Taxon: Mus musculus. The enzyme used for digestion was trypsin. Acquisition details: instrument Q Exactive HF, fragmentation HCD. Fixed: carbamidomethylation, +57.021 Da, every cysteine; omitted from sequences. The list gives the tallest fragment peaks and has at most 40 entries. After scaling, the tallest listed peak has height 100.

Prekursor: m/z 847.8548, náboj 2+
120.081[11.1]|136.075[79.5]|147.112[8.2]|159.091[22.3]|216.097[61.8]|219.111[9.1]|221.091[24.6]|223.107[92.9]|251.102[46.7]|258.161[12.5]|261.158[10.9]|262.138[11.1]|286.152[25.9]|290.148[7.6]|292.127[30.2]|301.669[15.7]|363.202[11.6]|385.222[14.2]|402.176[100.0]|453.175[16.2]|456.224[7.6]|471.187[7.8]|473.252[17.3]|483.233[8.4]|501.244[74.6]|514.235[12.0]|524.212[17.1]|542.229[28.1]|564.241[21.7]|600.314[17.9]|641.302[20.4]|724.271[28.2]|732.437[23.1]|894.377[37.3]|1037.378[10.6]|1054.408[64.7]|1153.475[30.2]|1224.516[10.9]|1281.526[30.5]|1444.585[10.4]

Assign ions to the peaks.
147.11 y1 +K
262.14 y2 +D
564.24 y5 +GNM
724.27 y6 +C
894.38 y8 +GL
1054.41 y9 +C
1153.48 y10 +V
1224.52 y11 +A
1281.53 y12 +G
1444.59 y13 +Y
251.10 b2 +SY
471.19 b4 +YG
542.23 b5 +A
641.30 b6 +V
1037.38 y9-NH3
453.18 b4-H2O
524.21 b5-H2O
223.11 a2
221.09 int(YG)
292.13 int(YGA)
136.08 immonium Y

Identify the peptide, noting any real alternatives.
SYYGAVCGLCGNMDK - almost certain, 99%